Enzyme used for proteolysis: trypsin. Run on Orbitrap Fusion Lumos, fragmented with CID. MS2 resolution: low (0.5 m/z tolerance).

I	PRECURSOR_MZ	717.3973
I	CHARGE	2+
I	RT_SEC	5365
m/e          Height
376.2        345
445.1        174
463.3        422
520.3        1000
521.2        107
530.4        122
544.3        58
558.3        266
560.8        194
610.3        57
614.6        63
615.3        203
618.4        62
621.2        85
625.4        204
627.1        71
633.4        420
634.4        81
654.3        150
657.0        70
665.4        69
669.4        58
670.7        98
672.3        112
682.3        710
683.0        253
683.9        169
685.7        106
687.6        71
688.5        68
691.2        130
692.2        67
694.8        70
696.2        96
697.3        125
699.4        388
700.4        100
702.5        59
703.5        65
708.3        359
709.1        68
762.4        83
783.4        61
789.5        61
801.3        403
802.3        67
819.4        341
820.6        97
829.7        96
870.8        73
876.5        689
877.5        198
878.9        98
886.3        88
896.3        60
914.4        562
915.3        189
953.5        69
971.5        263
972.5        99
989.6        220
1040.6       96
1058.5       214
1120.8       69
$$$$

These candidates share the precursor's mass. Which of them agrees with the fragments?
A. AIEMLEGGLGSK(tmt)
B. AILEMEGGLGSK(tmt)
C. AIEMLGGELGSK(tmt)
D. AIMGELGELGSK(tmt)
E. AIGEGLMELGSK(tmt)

Option C. Ion types: b and y; matched: 17 for A, 13 for B, 20 for C, 14 for D and 12 for E.

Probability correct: 99%
Labelled peaks: 376.2 y1+; 445.1 b4+; 463.3 y2+; 520.3 y3+; 521.2 y3+ M+1; 530.4 a5+; 558.3 b5+; 560.8 y9++; 615.3 b6+; 625.4 y10++; 633.4 y4+; 634.4 y4+ M+1; 654.3 b7-H2O+; 672.3 b7+; 682.3 y11++; 708.3 precursor-H2O++; 762.4 y5+; 783.4 b8-H2O+; 801.3 b8+; 802.3 b8+ M+1; 819.4 y6+; 820.6 y6+ M+1; 876.5 y7+; 877.5 y7+ M+1; 896.3 b9-H2O+; 914.4 b9+; 915.3 b9+ M+1; 953.5 b10-H2O+; 971.5 b10+; 972.5 b10+ M+1; 989.6 y8+; 1058.5 b11+